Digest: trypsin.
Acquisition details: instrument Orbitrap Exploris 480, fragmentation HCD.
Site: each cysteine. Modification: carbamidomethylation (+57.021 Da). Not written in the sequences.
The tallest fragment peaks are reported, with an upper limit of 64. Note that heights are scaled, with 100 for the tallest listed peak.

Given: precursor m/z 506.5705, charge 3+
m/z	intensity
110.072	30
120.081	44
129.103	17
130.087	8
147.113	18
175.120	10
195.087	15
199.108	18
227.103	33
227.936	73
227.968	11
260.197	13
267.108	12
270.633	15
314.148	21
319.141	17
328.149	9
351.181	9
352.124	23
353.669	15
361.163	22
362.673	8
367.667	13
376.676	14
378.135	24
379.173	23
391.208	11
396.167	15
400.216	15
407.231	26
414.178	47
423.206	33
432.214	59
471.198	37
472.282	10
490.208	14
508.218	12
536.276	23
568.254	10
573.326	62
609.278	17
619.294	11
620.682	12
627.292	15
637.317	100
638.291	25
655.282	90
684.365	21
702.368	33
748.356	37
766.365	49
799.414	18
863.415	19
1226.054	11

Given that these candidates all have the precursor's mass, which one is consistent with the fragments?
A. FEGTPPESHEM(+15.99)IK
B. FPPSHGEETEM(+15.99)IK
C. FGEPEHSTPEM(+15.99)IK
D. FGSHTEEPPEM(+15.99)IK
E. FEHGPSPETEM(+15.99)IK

Candidate E, FEHGPSPETEM(+15.99)IK. b and y ions matched: 4 for A, 7 for B, 4 for C, 4 for D and 14 for E.

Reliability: 0.99
Labelled peaks:
637.32,y5
655.28,b6
573.33,y5-CH4SO
432.21,y7 2+
766.37,y6
414.18,b3
120.08,imm(F)
748.36,y6-H2O
471.20,b4
702.37,y6-CH4SO
423.21,y7-H2O 2+
227.10,int PE
110.07,imm(H)
407.23,y3
378.14,int TEM(+15.99)
379.17,int HGPS
536.28,y4
863.42,y7
199.11,int PE-CO
147.11,y1
129.10,y1-H2O
319.14,b6-H2O 2+
195.09,int HG
627.29,a6
400.22,y7-CH4SO 2+
396.17,b3-H2O
376.68,b7 2+
367.67,b7-H2O 2+
260.20,y2
267.11,int EH
568.25,b5
328.15,b6 2+
130.09,y1-NH3